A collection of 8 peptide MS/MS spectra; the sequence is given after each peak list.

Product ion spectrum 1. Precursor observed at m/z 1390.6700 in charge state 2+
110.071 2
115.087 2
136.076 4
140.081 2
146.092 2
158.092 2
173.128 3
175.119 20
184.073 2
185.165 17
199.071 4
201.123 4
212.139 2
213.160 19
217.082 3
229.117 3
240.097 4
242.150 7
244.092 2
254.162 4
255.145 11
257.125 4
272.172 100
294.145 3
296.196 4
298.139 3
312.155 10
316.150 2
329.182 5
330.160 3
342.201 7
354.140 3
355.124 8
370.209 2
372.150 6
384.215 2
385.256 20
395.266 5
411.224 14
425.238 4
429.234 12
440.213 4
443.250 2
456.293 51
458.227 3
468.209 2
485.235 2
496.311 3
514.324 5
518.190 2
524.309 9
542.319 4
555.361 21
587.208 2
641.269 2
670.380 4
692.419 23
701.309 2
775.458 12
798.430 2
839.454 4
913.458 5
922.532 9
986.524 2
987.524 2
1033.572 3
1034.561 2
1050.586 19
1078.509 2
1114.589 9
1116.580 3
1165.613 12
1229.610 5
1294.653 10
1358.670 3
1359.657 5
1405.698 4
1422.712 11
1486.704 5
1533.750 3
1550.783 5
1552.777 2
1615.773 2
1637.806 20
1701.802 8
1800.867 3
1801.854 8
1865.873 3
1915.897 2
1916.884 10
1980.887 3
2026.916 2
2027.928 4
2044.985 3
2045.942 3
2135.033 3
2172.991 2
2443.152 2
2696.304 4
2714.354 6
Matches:
* LVESLQQDYSQQEDQFM[Oxidation]HVAIPR at M+3, probability 0.99
Modifications: oxidation on M17 | Protein's organism: Spodoptera frugiperda | Precursor neutral mass: 2779.325 Da (M+3 peak) | Residues whose order the peaks leave open: L1-V2, S10-Q11, Q12-E13
Fragment assignments: 272.17 -> y2, 456.29 -> y4, 692.42 -> y6, 555.36 -> y5, 175.12 -> y1, 385.26 -> y3, 1637.81 -> y14-CH4SO, 213.16 -> b2, 1050.59 -> y9-CH4SO, 185.17 -> a2, 411.22 -> b4-H2O, 1165.61 -> y10-CH4SO, 775.46 -> y7-CH4SO, 429.23 -> b4, 1422.71 -> y12-CH4SO, 255.15 -> y2-NH3, 1916.88 -> y16-CH4SO M+1, 1294.65 -> y11-CH4SO, 1114.59 -> y9, 524.31 -> b5-H2O, 1701.80 -> y14, 342.20 -> b3, 242.15 -> LQ internal, 372.15 -> QQD internal, 329.18 -> SLQ internal, 1229.61 -> y10, 1486.70 -> y12, 913.46 -> b8, 514.32 -> a5, 839.45 -> y7, 257.13 -> QQ internal, 136.08 -> imm(Y), 670.38 -> b6, 199.07 -> ES-H2O internal, 201.12 -> SL internal, 254.16 -> y2-H2O, 542.32 -> b5, 217.08 -> ES internal, 298.14 -> VES-H2O internal, 229.12 -> VE internal, 458.23 -> ESLQ internal, 173.13 -> SL-CO internal, 1800.87 -> y15-CH4SO, 158.09 -> y1-NH3, 316.15 -> VES internal, 485.24 -> LQQD internal, 987.52 -> y8 M+1, 244.09 -> QD internal, 986.52 -> y8, 370.21 -> LQQ internal, 110.07 -> imm(H), 798.43 -> b7, 1915.90 -> y16-CH4SO

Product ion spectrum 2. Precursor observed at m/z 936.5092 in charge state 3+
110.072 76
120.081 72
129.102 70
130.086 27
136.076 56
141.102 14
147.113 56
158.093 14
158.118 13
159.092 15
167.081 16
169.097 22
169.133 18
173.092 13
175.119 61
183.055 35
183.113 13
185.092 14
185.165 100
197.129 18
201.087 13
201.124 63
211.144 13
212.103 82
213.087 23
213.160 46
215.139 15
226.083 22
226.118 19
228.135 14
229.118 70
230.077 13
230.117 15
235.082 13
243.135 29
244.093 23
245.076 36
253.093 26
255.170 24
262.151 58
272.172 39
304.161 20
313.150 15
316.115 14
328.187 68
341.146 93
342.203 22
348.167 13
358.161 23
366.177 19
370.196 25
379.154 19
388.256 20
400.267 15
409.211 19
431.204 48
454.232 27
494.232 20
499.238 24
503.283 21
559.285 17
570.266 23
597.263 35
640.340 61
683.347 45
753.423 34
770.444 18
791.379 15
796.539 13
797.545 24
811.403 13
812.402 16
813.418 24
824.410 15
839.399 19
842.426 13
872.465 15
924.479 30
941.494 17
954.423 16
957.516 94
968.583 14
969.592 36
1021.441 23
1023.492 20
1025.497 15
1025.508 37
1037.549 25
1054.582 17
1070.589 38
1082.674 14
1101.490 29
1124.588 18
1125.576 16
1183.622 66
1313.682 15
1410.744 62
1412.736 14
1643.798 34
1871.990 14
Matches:
* VLDLEENKLEVLPNEIGFLHDLQK at M+2, probability 0.99
Modifications: none | Precursor neutral mass: 2806.506 Da (M+2 peak) | Residues whose order the peaks leave open: V1-L2, L4-K8, V11-L12, N14-I16, G17-F18, L22-Q23
Fragment assignments: 185.17 -> a2, 957.52 -> y8, 341.15 -> PNE internal, 110.07 -> imm(H), 120.08 -> imm(F), 129.10 -> y1-H2O, 328.19 -> b3, 1183.62 -> b10, 1410.74 -> y12, 640.34 -> y5, 147.11 -> y1, 213.16 -> b2, 753.42 -> y6, 454.23 -> LPNE internal, 130.09 -> y1-NH3, 1037.55 -> b9-NH3, 358.16 -> DLE internal, 342.20 -> LDL internal, 503.28 -> y4, 388.26 -> y3, 366.18 -> LHD internal, 941.49 -> b8, 1054.58 -> b9, 1313.68 -> y11

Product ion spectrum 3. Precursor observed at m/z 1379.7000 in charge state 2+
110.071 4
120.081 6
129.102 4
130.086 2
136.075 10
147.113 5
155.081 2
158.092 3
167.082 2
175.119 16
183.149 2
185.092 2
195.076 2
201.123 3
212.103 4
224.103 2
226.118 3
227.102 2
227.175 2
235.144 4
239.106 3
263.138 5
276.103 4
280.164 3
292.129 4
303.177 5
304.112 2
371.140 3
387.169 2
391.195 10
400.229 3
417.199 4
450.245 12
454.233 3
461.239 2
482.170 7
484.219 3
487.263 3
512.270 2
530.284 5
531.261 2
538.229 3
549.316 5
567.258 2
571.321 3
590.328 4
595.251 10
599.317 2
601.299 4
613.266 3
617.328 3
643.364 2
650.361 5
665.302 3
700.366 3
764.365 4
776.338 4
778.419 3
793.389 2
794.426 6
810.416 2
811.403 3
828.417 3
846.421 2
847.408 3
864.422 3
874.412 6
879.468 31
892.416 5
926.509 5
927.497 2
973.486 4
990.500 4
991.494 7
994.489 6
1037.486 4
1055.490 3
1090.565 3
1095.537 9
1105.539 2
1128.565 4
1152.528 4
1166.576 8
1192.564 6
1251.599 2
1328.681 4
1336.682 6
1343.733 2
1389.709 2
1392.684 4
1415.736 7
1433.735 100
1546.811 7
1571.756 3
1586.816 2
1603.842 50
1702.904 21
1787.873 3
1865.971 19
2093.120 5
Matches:
* VYQM[Oxidation]GPSLYVGLPGLATDTQTVFQR at M+1, probability 0.99
Modifications: oxidation on M4 | Protein's organism: Spodoptera frugiperda | Precursor neutral mass: 2757.385 Da (M+1 peak) | Residues whose order the peaks leave open: V1-Y2, P6-L8, G14-L15
Fragment assignments: 1433.74 -> y13, 1603.84 -> y15, 879.47 -> y7, 1702.90 -> y16, 1865.97 -> y17, 175.12 -> y1, 450.25 -> y3, 595.25 -> b5, 391.20 -> b3, 136.08 -> imm(Y), 1095.54 -> y9, 1166.58 -> y10, 1546.81 -> y14, 1415.74 -> y13-H2O, 874.41 -> b8-H2O, 994.49 -> y8, 1336.68 -> y12, 120.08 -> imm(F), 650.36 -> y5, 892.42 -> b8, 303.18 -> y2, 549.32 -> y4, 263.14 -> b2, 292.13 -> YQ internal, 235.14 -> a2, 1055.49 -> b9, 617.33 -> PSLYVG internal, 538.23 -> b4, 828.42 -> b8-CH4SO, 201.12 -> SL internal, 158.09 -> y1-NH3, 864.42 -> a8, 778.42 -> y6, 155.08 -> GP internal, 1586.82 -> y15-NH3, 185.09 -> PS internal, 167.08 -> PS-H2O internal, 461.24 -> PSLY internal, 567.26 -> a5

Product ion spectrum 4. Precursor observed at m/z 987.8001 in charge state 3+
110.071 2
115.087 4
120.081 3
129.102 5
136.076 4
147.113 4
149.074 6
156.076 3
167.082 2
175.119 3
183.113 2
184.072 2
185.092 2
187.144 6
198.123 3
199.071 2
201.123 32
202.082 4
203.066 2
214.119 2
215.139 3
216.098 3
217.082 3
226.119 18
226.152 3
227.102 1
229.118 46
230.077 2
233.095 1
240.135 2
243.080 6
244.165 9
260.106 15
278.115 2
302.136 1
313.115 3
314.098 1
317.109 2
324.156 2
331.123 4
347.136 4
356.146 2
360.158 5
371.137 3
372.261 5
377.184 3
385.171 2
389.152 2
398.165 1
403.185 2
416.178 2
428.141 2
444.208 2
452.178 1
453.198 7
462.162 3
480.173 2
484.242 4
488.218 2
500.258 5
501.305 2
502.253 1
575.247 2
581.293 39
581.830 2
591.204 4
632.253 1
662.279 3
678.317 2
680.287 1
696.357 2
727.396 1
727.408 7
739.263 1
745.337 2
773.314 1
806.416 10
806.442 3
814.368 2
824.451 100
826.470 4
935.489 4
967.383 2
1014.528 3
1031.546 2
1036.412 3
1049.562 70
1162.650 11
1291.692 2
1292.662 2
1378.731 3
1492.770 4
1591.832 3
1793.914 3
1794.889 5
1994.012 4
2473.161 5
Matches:
* VEMQSDNYSISDVNSELPQPPEEKPK at M+1, probability 0.99
Modifications: none | Precursor neutral mass: 2960.378 Da (M+1 peak) | Residues whose order the peaks leave open: V1-E2, D6-Y8, S9-I10, S11-D12, P18-Q19, P21-E22
Fragment assignments: 824.45 -> y7, 1049.56 -> y9, 229.12 -> b2, 581.29 -> PPEEK internal, 201.12 -> a2, 226.12 -> PQ internal, 260.11 -> MQ internal, 1162.65 -> y10, 244.17 -> y2, 453.20 -> PPEE internal, 129.10 -> y1-H2O, 372.26 -> y3, 360.16 -> b3, 2473.16 -> y22, 202.08 -> NS internal, 1492.77 -> y13, 484.24 -> PEEK internal, 331.12 -> QSD internal, 347.14 -> MQS internal, 136.08 -> imm(Y), 147.11 -> y1, 1994.01 -> y18, 935.49 -> y8-NH3, 198.12 -> PQ-CO internal, 217.08 -> SE internal, 806.44 -> y7-H2O, 1793.91 -> y16, 462.16 -> MQSD internal, 1378.73 -> y12, 313.12 -> QSD-H2O internal, 1036.41 -> b9-H2O, 216.10 -> QS internal, 371.14 -> EMQ-H2O internal, 1591.83 -> y14, 356.15 -> PEE internal, 324.16 -> PPE internal, 199.07 -> SE-H2O internal, 403.19 -> SISD internal, 317.11 -> SDN internal, 967.38 -> b8, 1031.55 -> y9-H2O, 214.12 -> VN internal, 389.15 -> EMQ internal, 501.31 -> y4, 230.08 -> DN internal, 416.18 -> SDVN internal, 184.07 -> NS-H2O internal, 1291.69 -> y11, 278.12 -> NY internal, 575.25 -> b5, 480.17 -> SDNY internal, 488.22 -> b4, 203.07 -> SD internal, 581.83 -> y10++, 444.21 -> NSEL internal, 302.14 -> SDV internal, 227.10 -> PE internal, 727.40 -> y6

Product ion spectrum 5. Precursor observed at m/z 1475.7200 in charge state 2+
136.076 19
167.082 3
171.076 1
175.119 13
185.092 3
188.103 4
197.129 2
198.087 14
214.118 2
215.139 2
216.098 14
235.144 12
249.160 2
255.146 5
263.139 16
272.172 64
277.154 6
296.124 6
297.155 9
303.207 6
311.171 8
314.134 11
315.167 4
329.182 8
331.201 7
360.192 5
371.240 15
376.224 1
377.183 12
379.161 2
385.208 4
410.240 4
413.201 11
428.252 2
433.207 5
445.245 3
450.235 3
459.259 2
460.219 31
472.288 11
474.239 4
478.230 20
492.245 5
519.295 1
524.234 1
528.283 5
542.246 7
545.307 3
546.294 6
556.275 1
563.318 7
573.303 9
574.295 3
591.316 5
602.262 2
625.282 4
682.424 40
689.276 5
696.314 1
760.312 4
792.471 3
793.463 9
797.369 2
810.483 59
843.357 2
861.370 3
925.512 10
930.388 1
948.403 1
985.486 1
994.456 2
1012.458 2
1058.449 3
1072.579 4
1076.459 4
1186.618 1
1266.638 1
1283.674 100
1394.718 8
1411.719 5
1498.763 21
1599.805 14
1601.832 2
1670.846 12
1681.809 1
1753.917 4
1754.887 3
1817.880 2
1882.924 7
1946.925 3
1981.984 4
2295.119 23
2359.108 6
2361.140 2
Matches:
* YVNTLPSEVEM[Oxidation]ATSQPNFDQPLTVPR at M+1, probability 0.99
Modifications: oxidation on M11 | Protein's organism: Spodoptera frugiperda | Precursor neutral mass: 2949.425 Da (M+1 peak) | Residues whose order the peaks leave open: Y1-V2, P6-V9, P21-L22
Fragment assignments: 1283.67 -> y11, 272.17 -> y2, 810.48 -> y7, 682.42 -> y6, 460.22 -> b4-H2O, 2295.12 -> y21-CH4SO, 1498.76 -> y13, 478.23 -> b4, 136.08 -> imm(Y), 263.14 -> b2, 371.24 -> y3, 216.10 -> NT internal, 198.09 -> NT-H2O internal, 1599.81 -> y14, 175.12 -> y1, 235.14 -> a2, 1670.85 -> y15, 377.18 -> b3, 314.13 -> PSE internal, 472.29 -> y4, 413.20 -> PSEV internal, 925.51 -> y8, 793.46 -> y7-NH3, 573.30 -> b5-H2O, 297.16 -> VNT-H2O internal, 311.17 -> NTL-H2O internal, 329.18 -> NTL internal, 563.32 -> a5, 542.25 -> PSEVE internal, 1882.92 -> y17-CH4SO, 2359.11 -> y21, 296.12 -> PSE-H2O internal, 591.32 -> b5, 255.15 -> y2-NH3, 689.28 -> PSEVEM[Oxidation] internal, 1411.72 -> y12, 1072.58 -> y9, 315.17 -> VNT internal, 188.10 -> NT-CO internal, 1981.98 -> y18-CH4SO, 450.24 -> a4, 1946.93 -> y17, 792.47 -> y7-H2O, 185.09 -> PS internal, 167.08 -> PS-H2O internal, 214.12 -> VN internal, 428.25 -> VNTL internal, 215.14 -> TL internal, 197.13 -> VP internal, 1817.88 -> y16, 1266.64 -> y11-NH3, 1186.62 -> y10

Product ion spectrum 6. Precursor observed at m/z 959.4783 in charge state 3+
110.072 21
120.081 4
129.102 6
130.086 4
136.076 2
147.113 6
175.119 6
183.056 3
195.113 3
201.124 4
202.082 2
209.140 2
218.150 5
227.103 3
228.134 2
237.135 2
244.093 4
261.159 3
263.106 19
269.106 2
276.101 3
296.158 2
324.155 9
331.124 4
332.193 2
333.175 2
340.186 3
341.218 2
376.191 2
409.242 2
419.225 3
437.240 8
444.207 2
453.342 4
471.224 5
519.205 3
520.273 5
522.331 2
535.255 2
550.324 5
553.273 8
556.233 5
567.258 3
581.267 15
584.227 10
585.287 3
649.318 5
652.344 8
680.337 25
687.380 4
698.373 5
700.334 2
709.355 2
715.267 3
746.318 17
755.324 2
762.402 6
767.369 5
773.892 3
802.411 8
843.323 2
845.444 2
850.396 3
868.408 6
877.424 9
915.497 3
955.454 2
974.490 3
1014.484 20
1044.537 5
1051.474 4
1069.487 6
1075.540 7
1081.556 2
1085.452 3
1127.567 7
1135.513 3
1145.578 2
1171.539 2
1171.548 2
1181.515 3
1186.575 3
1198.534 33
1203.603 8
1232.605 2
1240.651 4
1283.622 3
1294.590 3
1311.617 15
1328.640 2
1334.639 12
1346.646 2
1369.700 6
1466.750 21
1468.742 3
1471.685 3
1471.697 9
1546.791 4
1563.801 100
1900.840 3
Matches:
* LSDQHVSTSNEIPPELLHDIETSNAK at M+2, probability 0.99
Modifications: none | Precursor neutral mass: 2875.413 Da (M+2 peak) | Residues whose order the peaks leave open: L1-S2, D3-Q4
Fragment assignments: 1563.80 -> y14, 1198.53 -> b11, 680.34 -> b6, 1466.75 -> y13, 110.07 -> imm(H), 1014.48 -> y9, 1311.62 -> b12, 581.27 -> b5, 877.42 -> y8, 324.16 -> PPE internal, 437.24 -> EIPP internal, 553.27 -> a5, 652.34 -> a6, 1127.57 -> y10, 868.41 -> b8, 147.11 -> y1, 1069.49 -> b10, 762.40 -> y7, 129.10 -> y1-H2O, 1369.70 -> y12, 550.32 -> PPELL internal, 218.15 -> y2, 767.37 -> b7, 520.27 -> y5, 649.32 -> y6, 1051.47 -> b10-H2O, 130.09 -> y1-NH3, 244.09 -> DQ internal, 687.38 -> PPELLH internal, 201.12 -> b2, 331.12 -> SDQ internal, 1240.65 -> y11, 419.23 -> y4, 773.89 -> y14-NH3++, 227.10 -> PE internal, 1283.62 -> a12, 1181.52 -> b11-NH3, 1294.59 -> b12-NH3, 340.19 -> EIP internal, 195.11 -> PP internal, 535.26 -> b10++, 237.14 -> HV internal, 209.14 -> HV-CO internal, 1328.64 -> y24-H2O++, 332.19 -> y3, 444.21 -> b4, 202.08 -> SN internal, 955.45 -> b9

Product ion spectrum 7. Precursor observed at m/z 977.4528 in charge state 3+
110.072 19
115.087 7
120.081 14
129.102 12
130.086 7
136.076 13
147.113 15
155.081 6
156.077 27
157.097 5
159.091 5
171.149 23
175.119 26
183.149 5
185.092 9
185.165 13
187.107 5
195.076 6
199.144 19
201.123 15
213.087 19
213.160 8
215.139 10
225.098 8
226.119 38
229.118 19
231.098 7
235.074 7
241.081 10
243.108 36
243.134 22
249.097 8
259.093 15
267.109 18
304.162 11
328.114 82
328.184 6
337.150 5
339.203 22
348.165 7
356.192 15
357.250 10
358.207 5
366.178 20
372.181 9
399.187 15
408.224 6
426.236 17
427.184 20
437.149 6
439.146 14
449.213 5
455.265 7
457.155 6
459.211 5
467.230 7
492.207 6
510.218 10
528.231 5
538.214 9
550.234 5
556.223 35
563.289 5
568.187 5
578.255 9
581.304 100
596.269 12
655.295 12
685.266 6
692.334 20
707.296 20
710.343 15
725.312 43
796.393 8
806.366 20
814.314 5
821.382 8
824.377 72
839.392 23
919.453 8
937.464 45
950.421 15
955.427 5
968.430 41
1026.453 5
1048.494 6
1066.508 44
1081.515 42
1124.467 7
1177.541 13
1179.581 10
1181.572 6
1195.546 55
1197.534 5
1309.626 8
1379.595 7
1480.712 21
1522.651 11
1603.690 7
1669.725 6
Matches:
* EHVTEEVIEEPDDVEVIEEEPQISH, probability 0.99
Modifications: none | Precursor neutral mass: 2929.337 Da | Residues whose order the peaks leave open: E1-H2, P11-D13, E15-V16, P21-Q22
Fragment assignments: 581.30 -> y5, 328.11 -> PDD internal, 824.38 -> b7, 1195.55 -> b10, 937.46 -> b8, 1066.51 -> b9, 725.31 -> b6, 1081.52 -> y9, 968.43 -> y8, 226.12 -> PQ internal, 243.11 -> y2, 556.22 -> PDDVE internal, 156.08 -> y1, 839.39 -> y7, 243.13 -> IE internal, 339.20 -> PQI internal, 692.33 -> y6-H2O, 427.18 -> PDDV internal, 366.18 -> b3, 707.30 -> b6-H2O, 806.37 -> b7-H2O, 213.09 -> PD internal, 110.07 -> imm(H), 229.12 -> EV internal, 267.11 -> b2, 426.24 -> PQIS internal, 950.42 -> y8-H2O, 201.12 -> VT internal, 259.09 -> EE internal, 356.19 -> y3, 710.34 -> y6, 1177.54 -> b10-H2O, 185.17 -> VI-CO internal, 596.27 -> b5, 655.30 -> PDDVEV internal, 1522.65 -> b13, 241.08 -> EE-H2O internal, 215.14 -> IE-CO internal, 185.09 -> PD-CO internal, 578.26 -> b5-H2O, 249.10 -> b2-H2O, 1309.63 -> y11, 821.38 -> y7-H2O, 919.45 -> b8-H2O, 225.10 -> y2-H2O, 213.16 -> VI internal, 467.23 -> b4, 231.10 -> TE internal, 348.17 -> b3-H2O, 1048.49 -> b9-H2O, 328.18 -> VEV internal, 457.16 -> EPDD internal, 563.29 -> y5-H2O, 459.21 -> VTEE internal, 449.21 -> b4-H2O

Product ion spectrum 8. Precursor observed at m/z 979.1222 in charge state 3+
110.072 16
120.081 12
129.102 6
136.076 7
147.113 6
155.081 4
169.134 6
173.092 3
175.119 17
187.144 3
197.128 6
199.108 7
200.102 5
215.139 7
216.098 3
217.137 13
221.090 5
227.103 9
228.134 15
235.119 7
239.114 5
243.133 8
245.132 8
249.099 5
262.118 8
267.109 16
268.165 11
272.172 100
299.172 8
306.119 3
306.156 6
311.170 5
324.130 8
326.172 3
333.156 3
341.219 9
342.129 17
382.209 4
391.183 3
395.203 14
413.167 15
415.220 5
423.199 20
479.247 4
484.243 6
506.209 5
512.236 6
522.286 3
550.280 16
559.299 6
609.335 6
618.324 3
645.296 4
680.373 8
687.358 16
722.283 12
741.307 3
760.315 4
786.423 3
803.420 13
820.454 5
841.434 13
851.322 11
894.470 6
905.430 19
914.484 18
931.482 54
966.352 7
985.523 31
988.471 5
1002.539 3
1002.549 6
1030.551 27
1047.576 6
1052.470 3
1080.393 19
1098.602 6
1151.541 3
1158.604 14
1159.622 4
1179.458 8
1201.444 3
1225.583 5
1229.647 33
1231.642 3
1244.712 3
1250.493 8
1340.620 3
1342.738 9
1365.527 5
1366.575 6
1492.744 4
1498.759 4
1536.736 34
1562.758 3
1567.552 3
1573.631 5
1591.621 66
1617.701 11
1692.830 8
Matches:
* MLPHAPGVQVQAIPEDAVNDESEDEDK at M+2, probability 0.99
Modifications: none | Precursor neutral mass: 2934.345 Da (M+2 peak) | Residues whose order the peaks leave open: M1-L2, P3-H4, P6-V8, P14-E15, S22-E23, E25-D26
Fragment assignments: 1591.62 -> y14, 931.48 -> b9, 1229.65 -> b12, 1030.55 -> b10, 1080.39 -> y9, 342.13 -> PED internal, 550.28 -> b5, 110.07 -> imm(H), 413.17 -> PEDA internal, 1158.60 -> b11, 217.14 -> a2, 803.42 -> b8, 722.28 -> y6, 851.32 -> y7, 1342.74 -> b13, 245.13 -> b2, 1250.49 -> y11, 1179.46 -> y10, 299.17 -> VQA internal, 966.35 -> y8, 559.30 -> PHAPGV internal, 306.16 -> PHA internal, 147.11 -> y1, 1002.55 -> a10, 129.10 -> y1-H2O, 512.24 -> PEDAV internal, 609.34 -> PGVQVQ internal, 1365.53 -> y12, 506.21 -> y4, 1573.63 -> y14-H2O, 382.21 -> PGVQ internal, 479.25 -> b4, 522.29 -> a5, 391.18 -> y3

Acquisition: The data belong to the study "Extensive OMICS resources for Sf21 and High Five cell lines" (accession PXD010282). Species in the dataset: Spodoptera frugiperda and Trichoplusia ni. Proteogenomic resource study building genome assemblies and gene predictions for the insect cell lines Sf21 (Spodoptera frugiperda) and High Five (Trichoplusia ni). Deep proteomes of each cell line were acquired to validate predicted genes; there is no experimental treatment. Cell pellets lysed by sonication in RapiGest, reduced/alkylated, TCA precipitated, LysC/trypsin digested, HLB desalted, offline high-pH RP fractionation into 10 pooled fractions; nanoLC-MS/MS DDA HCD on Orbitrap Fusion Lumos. Protein cleavage by trypsin. The software merged each recognised isotope cluster into one peak at charge 1.